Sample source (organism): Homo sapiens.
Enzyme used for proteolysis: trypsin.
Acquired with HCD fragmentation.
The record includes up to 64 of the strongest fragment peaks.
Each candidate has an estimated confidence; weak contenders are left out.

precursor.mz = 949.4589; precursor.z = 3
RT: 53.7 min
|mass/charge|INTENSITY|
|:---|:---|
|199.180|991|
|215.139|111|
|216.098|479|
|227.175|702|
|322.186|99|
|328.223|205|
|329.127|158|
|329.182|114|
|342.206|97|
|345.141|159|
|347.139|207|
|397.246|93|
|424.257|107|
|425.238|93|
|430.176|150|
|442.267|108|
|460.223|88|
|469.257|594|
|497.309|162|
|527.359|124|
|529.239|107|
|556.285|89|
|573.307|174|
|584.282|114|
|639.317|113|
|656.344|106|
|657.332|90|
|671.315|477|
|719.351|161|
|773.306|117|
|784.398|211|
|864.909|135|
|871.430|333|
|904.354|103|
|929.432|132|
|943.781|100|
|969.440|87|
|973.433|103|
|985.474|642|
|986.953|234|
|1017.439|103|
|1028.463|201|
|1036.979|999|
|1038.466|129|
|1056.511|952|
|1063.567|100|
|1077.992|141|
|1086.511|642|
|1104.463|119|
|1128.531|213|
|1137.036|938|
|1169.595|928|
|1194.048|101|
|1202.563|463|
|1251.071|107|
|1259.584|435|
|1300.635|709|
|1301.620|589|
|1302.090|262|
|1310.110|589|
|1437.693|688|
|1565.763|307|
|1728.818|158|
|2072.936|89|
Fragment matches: 322.186 -> y2+ +FR, 469.257 -> y3+ +F, 584.282 -> y4+ +D, 671.315 -> y5+ +S, 784.398 -> y6+ +I, 871.430 -> y7+ +S, 985.474 -> y8+ +N, 1056.511 -> y9+ +A, 1169.595 -> y10+ +L, 1300.635 -> y11+ +M, 1437.693 -> y12+ +H, 719.351 -> y12++, 1565.763 -> y13+ +Q, 1728.818 -> y14+ +Y, 864.909 -> y14++, 929.432 -> y15++ +E, 2072.936 -> y17+ +TN, 1036.979 -> y17++, 1086.511 -> y18++ +V, 1137.036 -> y19++ +T, 1202.563 -> y20++ +M, 1259.584 -> y21++ +N, 1310.110 -> y22++ +T, 227.175 -> b2+ +LL, 328.223 -> b3+ +T, 442.267 -> b4+ +N, 573.307 -> b5+ +M, 1028.463 -> y17-NH3++, 1077.992 -> y18-NH3++, 1128.531 -> y19-NH3++, 1194.048 -> y20-NH3++, 1251.071 -> y21-NH3++, 424.257 -> b4-H2O+, 425.238 -> b4-NH3+, 556.285 -> b5-NH3+, 656.344 -> b6-H2O+, 657.332 -> b6-NH3+, 199.180 -> a2+, 215.139 -> int LT, 216.098 -> int TN, 329.127 -> int TNM-H2O, 329.182 -> int LTN, 345.141 -> int TNE, 347.139 -> int TNM, 460.223 -> int LTNM
Best candidate: LLTNMTVTNEYQHMLANSISDFFR with an M+1 precursor
Match probability: 90%
Close rivals: none in contention
Monoisotopic mass: 2844.3575 Da
Measured neutral mass: 2845.355 Da (M+1 peak)
Order not shown by the fragments: T8-N9, F23-R24